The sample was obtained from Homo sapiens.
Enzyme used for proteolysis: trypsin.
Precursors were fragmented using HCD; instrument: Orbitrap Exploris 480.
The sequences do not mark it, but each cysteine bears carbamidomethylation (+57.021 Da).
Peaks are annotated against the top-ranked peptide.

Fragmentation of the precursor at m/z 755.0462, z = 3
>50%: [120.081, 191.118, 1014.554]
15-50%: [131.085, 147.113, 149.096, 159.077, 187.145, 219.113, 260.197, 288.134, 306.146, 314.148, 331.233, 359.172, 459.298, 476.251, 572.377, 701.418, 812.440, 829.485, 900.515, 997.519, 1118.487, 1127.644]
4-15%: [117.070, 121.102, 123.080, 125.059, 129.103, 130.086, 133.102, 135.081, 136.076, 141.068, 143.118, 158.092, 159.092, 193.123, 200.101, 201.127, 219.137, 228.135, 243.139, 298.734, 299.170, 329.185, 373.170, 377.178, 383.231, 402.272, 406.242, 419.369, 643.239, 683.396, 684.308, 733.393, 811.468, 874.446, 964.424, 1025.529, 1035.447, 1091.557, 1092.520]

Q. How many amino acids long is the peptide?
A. The peptide has 23 residues.

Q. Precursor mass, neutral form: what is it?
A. M = (m/z − 1.00728) × 3 = 2262.117 Da.

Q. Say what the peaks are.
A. 147.113 is y1+ +K, 260.197 is y2+ +L, 331.233 is y3+ +A, 402.272 is y4+ +A, 459.298 is y5+ +G, 572.377 is y6+ +L, 701.418 is y7+ +E, 829.485 is y8+ +Q, 900.515 is y9+ +A, 1014.554 is y10+ +N, 1127.644 is y11+ +I, 219.113 is b2+ +AF, 306.146 is b3+ +S, 377.178 is b4+ +A, 476.251 is b5+ +V, 1035.447 is b11+, 129.103 is y1-H2O+, 130.086 is y1-NH3+, 193.123 is y4-NH3++, 683.396 is y7-H2O+, 811.468 is y8-H2O+, 812.440 is y8-NH3+, 406.242 is y8-H2O++, 997.519 is y10-NH3+, 288.134 is b3-H2O+, 359.172 is b4-H2O+, 1118.487 is b12-H2O+, 191.118 is a2+, 141.068 is internal SA-H2O, 159.077 is internal SA, 200.101 is internal AQ, 228.135 is internal IN, 299.170 is internal INA, 314.148 is internal NAQ, 373.170 is internal SAVD, 120.081 is imm(F)

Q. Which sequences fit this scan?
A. AFSAVDTDGNGTINAQELGAALK, very high

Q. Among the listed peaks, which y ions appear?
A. y1, y2, y3, y4, y5, y6, y7, y8, y9, y10 and y11.

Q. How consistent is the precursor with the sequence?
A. Taking 755.0449 as the calculated m/z, the error equals +1.8 ppm.